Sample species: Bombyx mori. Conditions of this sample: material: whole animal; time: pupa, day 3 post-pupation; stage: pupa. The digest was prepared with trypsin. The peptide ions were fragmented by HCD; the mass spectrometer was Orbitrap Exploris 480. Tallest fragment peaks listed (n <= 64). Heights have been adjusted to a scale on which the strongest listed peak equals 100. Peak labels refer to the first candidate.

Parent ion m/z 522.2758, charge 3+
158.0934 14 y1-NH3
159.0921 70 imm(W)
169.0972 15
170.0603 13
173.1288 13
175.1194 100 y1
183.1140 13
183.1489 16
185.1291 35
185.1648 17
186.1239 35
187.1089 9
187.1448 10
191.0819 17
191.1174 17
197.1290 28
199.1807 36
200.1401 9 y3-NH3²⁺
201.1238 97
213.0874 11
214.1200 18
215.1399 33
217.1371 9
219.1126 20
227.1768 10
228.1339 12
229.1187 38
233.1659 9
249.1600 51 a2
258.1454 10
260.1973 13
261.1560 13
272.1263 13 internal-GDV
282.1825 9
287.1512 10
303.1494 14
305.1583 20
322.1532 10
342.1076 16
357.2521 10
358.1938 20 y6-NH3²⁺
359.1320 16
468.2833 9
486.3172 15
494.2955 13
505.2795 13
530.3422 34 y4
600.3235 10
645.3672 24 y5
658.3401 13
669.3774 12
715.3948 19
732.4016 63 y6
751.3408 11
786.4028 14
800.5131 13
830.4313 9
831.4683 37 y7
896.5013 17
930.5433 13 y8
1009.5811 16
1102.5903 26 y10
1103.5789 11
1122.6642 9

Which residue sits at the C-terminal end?
It is arginine (R).

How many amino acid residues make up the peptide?
13 residues.

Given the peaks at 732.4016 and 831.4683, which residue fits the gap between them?
The step is 99.0667; valine (V) has residue mass 99.0684 and matches it.

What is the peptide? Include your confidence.
1. IYWGDVVSN[+0.9840]NIKR, 95%

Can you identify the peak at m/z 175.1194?
m/z 175.1194 is due to y1, that is, the last residue (R), charge 1+.